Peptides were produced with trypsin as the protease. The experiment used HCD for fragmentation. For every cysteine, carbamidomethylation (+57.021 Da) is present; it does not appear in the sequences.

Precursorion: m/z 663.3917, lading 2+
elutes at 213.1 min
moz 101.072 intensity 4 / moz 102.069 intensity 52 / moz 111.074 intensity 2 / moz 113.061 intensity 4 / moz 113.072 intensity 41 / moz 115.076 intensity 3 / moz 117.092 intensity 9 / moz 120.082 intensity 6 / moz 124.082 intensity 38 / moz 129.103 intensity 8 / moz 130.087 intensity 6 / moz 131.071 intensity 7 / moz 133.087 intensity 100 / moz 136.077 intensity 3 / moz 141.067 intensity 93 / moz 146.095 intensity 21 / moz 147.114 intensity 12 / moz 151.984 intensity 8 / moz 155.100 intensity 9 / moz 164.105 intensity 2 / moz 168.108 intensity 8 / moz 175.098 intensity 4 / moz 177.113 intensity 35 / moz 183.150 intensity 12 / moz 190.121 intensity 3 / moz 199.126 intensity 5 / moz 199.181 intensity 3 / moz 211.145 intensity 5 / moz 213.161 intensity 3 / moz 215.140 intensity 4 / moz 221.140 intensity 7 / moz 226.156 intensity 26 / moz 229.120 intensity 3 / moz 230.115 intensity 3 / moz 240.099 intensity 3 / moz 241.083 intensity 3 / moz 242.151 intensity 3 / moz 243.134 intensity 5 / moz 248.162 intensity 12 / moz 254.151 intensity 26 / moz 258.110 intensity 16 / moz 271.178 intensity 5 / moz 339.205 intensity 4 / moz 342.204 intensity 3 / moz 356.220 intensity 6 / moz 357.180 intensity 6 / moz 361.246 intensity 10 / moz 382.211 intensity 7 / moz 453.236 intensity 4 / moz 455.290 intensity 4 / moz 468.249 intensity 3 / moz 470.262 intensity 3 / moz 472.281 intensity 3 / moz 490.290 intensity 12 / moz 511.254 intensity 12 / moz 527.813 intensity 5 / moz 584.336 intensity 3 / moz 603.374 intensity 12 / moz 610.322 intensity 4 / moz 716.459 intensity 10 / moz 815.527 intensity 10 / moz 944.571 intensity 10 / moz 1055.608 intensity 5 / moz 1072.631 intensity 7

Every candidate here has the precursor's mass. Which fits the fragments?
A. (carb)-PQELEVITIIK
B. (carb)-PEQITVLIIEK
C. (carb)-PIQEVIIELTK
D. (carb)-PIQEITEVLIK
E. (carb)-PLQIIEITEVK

Option C, (carb)-PIQEVIIELTK. Match counts for b and y ions: 4 for A, 4 for B, 14 for C, 8 for D and 6 for E.

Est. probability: 99%
Labelled peaks: 101.072 = immonium Q | 113.072 = a1+ | 129.103 = y1-H2O+ | 130.087 = y1-NH3+ | 141.067 = b1+ | 147.114 = y1+ | 213.161 = int(VI) | 215.140 = int(LT) | 226.156 = a2+ | 229.120 = int(EV) | 230.115 = int(QE-CO) | 240.099 = int(QE-H2O) | 242.151 = int(IQ) | 243.134 = int(IE) | 248.162 = y2+ | 254.151 = b2+ | 258.110 = int(QE) | 342.204 = int(EVI) | 356.220 = int(IIE) | 357.180 = int(QEV) | 361.246 = y3+ | 382.211 = b3+ | 455.290 = int(EVII) | 470.262 = int(IQEV) | 472.281 = y4-H2O+ | 490.290 = y4+ | 511.254 = b4+ | 527.813 = y9-H2O++ | 603.374 = y5+ | 610.322 = b5+ | 716.459 = y6+ | 815.527 = y7+ | 944.571 = y8+ | 1055.608 = y9-NH3+ | 1072.631 = y9+